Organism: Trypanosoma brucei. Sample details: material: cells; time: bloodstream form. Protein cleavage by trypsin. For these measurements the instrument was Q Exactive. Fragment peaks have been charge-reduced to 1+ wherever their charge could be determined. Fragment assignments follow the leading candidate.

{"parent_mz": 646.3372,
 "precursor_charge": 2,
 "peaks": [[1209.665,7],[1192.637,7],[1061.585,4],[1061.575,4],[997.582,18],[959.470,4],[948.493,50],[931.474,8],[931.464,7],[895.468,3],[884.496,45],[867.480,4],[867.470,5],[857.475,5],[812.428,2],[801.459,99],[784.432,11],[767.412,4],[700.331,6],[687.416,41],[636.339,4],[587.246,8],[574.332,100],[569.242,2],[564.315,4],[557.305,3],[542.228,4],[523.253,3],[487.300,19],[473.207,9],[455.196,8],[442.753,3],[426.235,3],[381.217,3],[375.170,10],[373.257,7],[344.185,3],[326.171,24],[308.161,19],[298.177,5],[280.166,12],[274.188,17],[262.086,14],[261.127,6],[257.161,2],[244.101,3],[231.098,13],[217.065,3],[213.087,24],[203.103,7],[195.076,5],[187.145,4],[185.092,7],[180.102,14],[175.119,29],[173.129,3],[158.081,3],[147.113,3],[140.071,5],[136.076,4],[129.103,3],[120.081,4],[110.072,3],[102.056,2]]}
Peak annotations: 175.119 -> y1; 274.188 -> y2; 373.257 -> y3; 487.300 -> y4; 574.332 -> y5; 687.416 -> y6; 801.459 -> y7; 948.493 -> y8; 1061.575 -> y9; 231.098 -> b2; 344.185 -> b3; 257.161 -> y2-NH3; 557.305 -> y5-NH3; 784.432 -> y7-NH3; 884.496 -> y8-CH4SO; 931.464 -> y8-NH3; 997.582 -> y9-CH4SO; 213.087 -> b2-H2O; 326.171 -> b3-H2O; 473.207 -> b4-H2O; 587.246 -> b5-H2O; 700.331 -> b6-H2O; 102.056 -> a1; 203.103 -> a2; 261.127 -> IM(ox) internal; 262.086 -> M(ox)N internal; 375.170 -> IM(ox)N internal
Putative peptide: ETIM(ox)NLSNVVR
Confidence: 0.99
Elemental formula: C53H94N16O19S; Monoisotopic mass: 1290.6602 Da; Precursor error: -0.3 ppm; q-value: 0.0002; Species: Trypanosoma brucei; Observed mass: 1290.660 Da